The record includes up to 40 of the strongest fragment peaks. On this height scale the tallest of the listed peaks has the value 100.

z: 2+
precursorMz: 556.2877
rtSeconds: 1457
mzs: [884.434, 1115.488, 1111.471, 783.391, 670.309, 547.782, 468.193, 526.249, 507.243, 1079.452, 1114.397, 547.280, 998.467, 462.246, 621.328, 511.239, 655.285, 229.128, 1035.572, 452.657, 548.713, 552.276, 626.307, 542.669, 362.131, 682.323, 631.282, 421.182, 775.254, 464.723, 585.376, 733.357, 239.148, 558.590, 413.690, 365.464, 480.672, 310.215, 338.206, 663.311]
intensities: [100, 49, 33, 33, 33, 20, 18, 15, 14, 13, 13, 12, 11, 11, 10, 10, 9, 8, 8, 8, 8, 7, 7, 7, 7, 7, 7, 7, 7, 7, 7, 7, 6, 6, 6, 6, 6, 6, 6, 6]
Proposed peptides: {"NITIYDTSGK": "strong"}
Mods: none | Chemical formula: C48H78N12O18 | Precursor error: +4.6 ppm | Intensity explained: 38% | Cleavages seen: 4 of 9 | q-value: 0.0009 | Residues whose order the peaks leave open: N1-I2, D6-K10
Peak annotations: {"884.434": "y(8)", "783.391": "y(7)", "670.309": "y(6)", "547.782": "prec-NH3++", "507.243": "y(5)", "547.280": "prec-H2O++"}

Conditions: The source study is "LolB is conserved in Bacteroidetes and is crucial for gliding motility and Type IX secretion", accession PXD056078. Sampled organism(s): Flavobacterium johnsoniae. Proteins were digested with trypsin. The instrument in this experiment was timsTOF Pro.